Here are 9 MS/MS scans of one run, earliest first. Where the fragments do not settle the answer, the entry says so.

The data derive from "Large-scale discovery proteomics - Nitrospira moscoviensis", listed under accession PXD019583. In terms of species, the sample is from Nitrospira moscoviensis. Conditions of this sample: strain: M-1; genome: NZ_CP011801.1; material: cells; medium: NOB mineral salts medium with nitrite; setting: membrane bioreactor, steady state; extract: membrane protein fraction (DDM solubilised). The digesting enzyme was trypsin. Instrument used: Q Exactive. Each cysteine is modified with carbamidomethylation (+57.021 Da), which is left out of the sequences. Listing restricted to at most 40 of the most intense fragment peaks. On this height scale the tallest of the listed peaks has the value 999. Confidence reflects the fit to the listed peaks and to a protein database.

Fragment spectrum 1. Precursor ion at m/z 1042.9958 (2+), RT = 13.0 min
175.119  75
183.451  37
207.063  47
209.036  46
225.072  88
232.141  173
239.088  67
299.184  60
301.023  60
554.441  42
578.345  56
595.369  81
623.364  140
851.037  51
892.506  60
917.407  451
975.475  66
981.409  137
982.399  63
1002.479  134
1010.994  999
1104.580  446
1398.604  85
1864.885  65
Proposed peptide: RAAPGAVPTAPDGM(+15.99)NASGSEGR (confidence 90%)
Annotated peaks: 175.119 -> y1, 232.141 -> y2, 299.184 -> b3, 595.369 -> a7, 623.364 -> b7, 892.506 -> b10, 917.407 -> y10-CH4SO, 981.409 -> y10, 1010.994 -> p-CH4SO(2+), 1104.580 -> b12, 1864.885 -> y21-CH4SO

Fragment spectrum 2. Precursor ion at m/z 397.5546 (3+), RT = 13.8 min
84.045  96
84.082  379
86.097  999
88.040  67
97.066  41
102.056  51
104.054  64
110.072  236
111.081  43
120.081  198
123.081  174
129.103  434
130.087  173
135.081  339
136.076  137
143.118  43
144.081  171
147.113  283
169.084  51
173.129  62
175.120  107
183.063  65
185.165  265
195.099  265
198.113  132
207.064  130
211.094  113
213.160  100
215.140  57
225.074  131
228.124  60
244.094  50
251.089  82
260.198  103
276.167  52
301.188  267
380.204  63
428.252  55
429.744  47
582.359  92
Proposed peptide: DKALM(+15.99)DQIIK (confidence 90%)
Annotated peaks: 84.045 -> imm Q-NH3, 84.082 -> imm K-NH3, 86.097 -> imm L/I, 88.040 -> a1, 104.054 -> imm M, 129.103 -> y1-H2O, 130.087 -> y1-NH3, 147.113 -> y1, 260.198 -> y2, 428.252 -> b4, 429.744 -> y7-H2O(2+)

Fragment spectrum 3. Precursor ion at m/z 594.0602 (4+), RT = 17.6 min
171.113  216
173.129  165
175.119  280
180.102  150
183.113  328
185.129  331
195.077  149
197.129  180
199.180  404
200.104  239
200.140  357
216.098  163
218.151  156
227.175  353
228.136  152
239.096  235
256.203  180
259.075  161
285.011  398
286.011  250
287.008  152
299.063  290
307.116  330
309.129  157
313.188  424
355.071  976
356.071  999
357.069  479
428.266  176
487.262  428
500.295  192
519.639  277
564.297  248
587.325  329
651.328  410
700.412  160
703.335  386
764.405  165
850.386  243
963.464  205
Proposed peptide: LAQVGLGGM(+15.99)GHKFPAELSGGM(+15.99)RK (confidence 60%); another sequence or form (confidence 40%)
Annotated peaks: 185.129 -> b2, 313.188 -> b3, 500.295 -> y5-CH4SO, 564.297 -> y5, 587.325 -> y6-CH4SO, 651.328 -> y6, 700.412 -> y7-CH4SO, 764.405 -> y7

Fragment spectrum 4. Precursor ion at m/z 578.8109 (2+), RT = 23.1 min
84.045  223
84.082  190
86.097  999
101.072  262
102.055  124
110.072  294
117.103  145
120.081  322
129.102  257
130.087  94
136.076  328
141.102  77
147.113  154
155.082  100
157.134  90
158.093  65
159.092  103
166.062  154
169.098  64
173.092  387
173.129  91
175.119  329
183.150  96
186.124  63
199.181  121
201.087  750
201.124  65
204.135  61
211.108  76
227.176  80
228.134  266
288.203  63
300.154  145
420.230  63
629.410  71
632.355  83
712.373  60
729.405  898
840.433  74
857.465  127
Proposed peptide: AEVQPASWLR (confidence 99%)
Annotated peaks: 84.045 -> imm E-H2O, 86.097 -> imm L/I, 101.072 -> imm Q, 102.055 -> imm E, 141.102 -> internal PA-CO, 158.093 -> y1-NH3, 159.092 -> imm W, 169.098 -> internal PA, 173.092 -> a2, 175.119 -> y1, 201.087 -> b2, 228.134 -> internal VQ, 288.203 -> y2, 300.154 -> b3, 420.230 -> y7-H2O(2+), 632.355 -> y5, 712.373 -> y6-NH3, 729.405 -> y6, 840.433 -> y7-NH3, 857.465 -> y7

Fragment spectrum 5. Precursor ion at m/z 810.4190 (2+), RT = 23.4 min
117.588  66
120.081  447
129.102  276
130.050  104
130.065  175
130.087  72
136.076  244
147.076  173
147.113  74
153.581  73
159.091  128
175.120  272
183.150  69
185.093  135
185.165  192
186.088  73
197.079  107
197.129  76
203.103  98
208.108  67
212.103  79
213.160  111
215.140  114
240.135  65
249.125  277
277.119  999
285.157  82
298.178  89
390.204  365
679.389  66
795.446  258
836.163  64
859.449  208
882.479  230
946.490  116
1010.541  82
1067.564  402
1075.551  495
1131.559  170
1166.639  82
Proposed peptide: FELVGQSPAM(+15.99)QQLR (confidence 90%)
Annotated peaks: 120.081 -> imm F, 175.120 -> y1, 249.125 -> a2, 277.119 -> b2, 285.157 -> internal VGQ, 390.204 -> b3, 795.446 -> y7-CH4SO, 859.449 -> y7, 882.479 -> y8-CH4SO, 946.490 -> y8, 1010.541 -> y9-CH4SO, 1067.564 -> y10-CH4SO, 1131.559 -> y10, 1166.639 -> y11-CH4SO

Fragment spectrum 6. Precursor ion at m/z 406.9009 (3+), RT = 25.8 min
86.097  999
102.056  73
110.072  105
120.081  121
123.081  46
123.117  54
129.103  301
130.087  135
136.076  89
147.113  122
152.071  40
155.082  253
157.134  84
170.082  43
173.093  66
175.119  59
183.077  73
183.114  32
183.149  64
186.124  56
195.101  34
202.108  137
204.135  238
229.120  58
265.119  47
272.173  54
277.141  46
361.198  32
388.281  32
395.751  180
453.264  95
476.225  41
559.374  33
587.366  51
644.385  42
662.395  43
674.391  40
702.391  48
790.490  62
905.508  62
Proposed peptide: EALDGFRLLGK (confidence 90%)
Annotated peaks: 86.097 -> imm L/I, 102.056 -> a1, 120.081 -> imm F, 129.103 -> y1-H2O, 130.087 -> y1-NH3, 147.113 -> y1, 173.093 -> a2, 183.077 -> b2-H2O, 186.124 -> y2-H2O, 204.135 -> y2, 229.120 -> internal LD, 361.198 -> internal GFR, 395.751 -> y7(2+), 453.264 -> y8(2+), 476.225 -> internal DGFR, 790.490 -> y7

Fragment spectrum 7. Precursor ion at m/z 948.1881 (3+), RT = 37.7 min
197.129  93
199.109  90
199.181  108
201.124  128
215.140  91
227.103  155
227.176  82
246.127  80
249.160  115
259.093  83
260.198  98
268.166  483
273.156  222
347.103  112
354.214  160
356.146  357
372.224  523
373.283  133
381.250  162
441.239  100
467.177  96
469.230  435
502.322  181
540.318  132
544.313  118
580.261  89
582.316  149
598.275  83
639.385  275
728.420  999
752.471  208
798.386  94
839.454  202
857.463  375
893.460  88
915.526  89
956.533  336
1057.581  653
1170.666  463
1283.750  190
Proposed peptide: SGKVPAVLYGQGECLLLTVEPEELIK (confidence 99%)
Annotated peaks: 197.129 -> internal VP, 199.109 -> internal EP-CO, 199.181 -> internal LL-CO, 201.124 -> internal TV, 215.140 -> internal LT, 227.103 -> internal EP, 227.176 -> internal LL, 259.093 -> internal EE, 260.198 -> y2, 268.166 -> internal VPA, 273.156 -> b3, 347.103 -> internal GEC, 354.214 -> b4-H2O, 356.146 -> internal EPE, 372.224 -> b4, 373.283 -> y3, 381.250 -> internal PAVL, 469.230 -> internal PEEL, 502.322 -> y4, 540.318 -> b6, 544.313 -> internal PAVLY, 582.316 -> internal PEELI, 639.385 -> b7, 728.420 -> y6, 752.471 -> b8, 839.454 -> y7-H2O, 857.463 -> y7, 915.526 -> b9, 956.533 -> y8, 1057.581 -> y9, 1170.666 -> y10, 1283.750 -> y11

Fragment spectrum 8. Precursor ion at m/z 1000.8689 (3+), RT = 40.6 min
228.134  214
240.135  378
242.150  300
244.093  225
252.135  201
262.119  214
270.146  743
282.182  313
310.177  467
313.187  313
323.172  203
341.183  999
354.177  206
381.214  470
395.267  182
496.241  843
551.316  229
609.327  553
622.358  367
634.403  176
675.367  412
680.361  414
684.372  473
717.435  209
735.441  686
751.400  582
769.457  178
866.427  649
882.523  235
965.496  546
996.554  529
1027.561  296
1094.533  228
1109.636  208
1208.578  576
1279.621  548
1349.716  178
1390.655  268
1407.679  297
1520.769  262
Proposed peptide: TPAAPLALFNLGNSLLQANEVDAAIDAYK (confidence 99%)
Annotated peaks: 228.134 -> internal NL, 240.135 -> internal PAA, 242.150 -> a3, 244.093 -> internal NE, 252.135 -> b3-H2O, 262.119 -> internal FN, 270.146 -> b3, 282.182 -> internal APL, 310.177 -> y2, 313.187 -> a4, 323.172 -> b4-H2O, 341.183 -> b4, 381.214 -> y3, 395.267 -> internal PLAL, 496.241 -> y4, 551.316 -> b6, 609.327 -> y5, 622.358 -> b7, 680.361 -> y6, 717.435 -> b8-H2O, 735.441 -> b8, 751.400 -> y7, 866.427 -> y8, 965.496 -> y9, 996.554 -> b10, 1094.533 -> y10, 1109.636 -> b11, 1208.578 -> y11, 1279.621 -> y12, 1349.716 -> b14-H2O, 1390.655 -> y13-NH3, 1407.679 -> y13, 1520.769 -> y14

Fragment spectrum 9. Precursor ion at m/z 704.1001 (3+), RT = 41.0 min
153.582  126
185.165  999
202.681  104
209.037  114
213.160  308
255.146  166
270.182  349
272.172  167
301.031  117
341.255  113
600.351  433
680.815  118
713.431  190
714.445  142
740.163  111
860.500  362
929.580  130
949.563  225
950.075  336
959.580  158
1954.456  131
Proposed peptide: LVGVISVRDLVVFLTNLPR (confidence 90%)
Annotated peaks: 185.165 -> a2, 213.160 -> b2, 255.146 -> y2-NH3, 270.182 -> b3, 272.172 -> y2, 600.351 -> y5, 713.431 -> y6, 860.500 -> y7, 949.563 -> y17(2+)